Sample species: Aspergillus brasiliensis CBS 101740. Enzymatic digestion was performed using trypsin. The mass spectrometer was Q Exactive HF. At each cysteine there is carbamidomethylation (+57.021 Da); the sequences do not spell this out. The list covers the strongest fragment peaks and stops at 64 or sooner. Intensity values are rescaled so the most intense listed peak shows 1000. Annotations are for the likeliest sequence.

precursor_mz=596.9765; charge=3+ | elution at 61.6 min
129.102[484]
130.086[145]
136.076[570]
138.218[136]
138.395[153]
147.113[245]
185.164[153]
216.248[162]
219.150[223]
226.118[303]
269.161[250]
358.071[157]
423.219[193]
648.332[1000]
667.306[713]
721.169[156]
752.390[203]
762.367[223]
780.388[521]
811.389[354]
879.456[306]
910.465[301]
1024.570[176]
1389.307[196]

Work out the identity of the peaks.
y1 +K 147.113
y3 +FE 423.219
y5 +PQ 648.332
y6 +Y 811.389
y7 +V 910.465
b6 667.306
b7 +L 780.388
b8 +V 879.456
y1-H2O 129.102
y1-NH3 130.086
b7-H2O 762.367
a7 752.390
int PQ 226.118
immonium Y 136.076

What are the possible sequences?
* HSIAEELVVYPQFEK (prob. 0.99)

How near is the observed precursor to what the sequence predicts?
-1.0 ppm, based on a calculated m/z of 596.9771.

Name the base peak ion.
Identity of m/z 648.332: y5 - the last 5 residues (PQFEK), charge 1+.